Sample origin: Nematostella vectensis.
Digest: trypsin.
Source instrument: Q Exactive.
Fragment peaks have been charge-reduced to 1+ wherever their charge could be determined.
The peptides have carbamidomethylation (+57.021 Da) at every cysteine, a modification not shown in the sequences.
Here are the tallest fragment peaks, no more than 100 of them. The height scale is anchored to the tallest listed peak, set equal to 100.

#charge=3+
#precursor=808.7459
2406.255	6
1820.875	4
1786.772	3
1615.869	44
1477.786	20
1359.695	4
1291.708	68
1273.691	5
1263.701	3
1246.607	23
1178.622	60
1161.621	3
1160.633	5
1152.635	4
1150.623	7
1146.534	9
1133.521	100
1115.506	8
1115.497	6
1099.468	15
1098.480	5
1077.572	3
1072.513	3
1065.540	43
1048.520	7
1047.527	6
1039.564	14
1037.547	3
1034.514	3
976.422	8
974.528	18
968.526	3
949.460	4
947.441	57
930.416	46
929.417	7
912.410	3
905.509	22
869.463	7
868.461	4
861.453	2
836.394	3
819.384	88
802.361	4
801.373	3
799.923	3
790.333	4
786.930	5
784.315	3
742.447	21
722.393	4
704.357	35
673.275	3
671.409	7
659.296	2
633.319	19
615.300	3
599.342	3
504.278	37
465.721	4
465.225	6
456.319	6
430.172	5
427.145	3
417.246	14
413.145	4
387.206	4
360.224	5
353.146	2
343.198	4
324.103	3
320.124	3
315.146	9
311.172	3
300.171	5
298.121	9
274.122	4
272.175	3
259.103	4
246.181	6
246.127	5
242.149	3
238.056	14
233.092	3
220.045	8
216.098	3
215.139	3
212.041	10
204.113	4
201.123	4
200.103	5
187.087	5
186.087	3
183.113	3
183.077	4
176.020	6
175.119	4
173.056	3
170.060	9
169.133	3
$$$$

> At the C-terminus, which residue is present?
K, that is, lysine.

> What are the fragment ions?
y2 246.181, y3 360.224, y4 417.246, y5 504.278, y6 633.319, y7 704.357, y8 819.384, y9 947.441, y10 1133.521, y11 1246.607, y12 1359.695, b4 456.319, b6 671.409, b7 742.447, b8 905.509, b9 1065.540, b10 1178.622, b11 1291.708, b12 1477.786, y3-17 343.198, y8-18 801.373, y8-17 802.361, y9-17 930.416, y10-18 1115.506, b9-18 1047.527, b9-17 1048.520, b11-18 1273.691, a9 1037.547, a10 1150.623, int. LS-18 183.113, int. QA 200.103, int. LS 201.123, int. LT 215.139, int. SQ 216.098, int. CL-28 246.127, int. SGN 259.103, int. LW-28 272.175, int. CL 274.122, int. LW 300.171, int. WQ 315.146, int. YC 324.103, int. CLL 387.206, int. WQD 430.172

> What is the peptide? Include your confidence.
KLTLSQAYCLLWQDAESGNVK
ID confidence: 99%

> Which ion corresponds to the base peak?
The ion observed at m/z 1133.521 is y10. It represents the last 10 residues (WQDAESGNVK), charge 1+.

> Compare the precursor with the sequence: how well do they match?
Since the calculated m/z is 808.7458, the error works out to +0.2 ppm.

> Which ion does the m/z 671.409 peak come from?
Peak m/z 671.409 -> b6: the first 6 residues (KLTLSQ), charge 1+.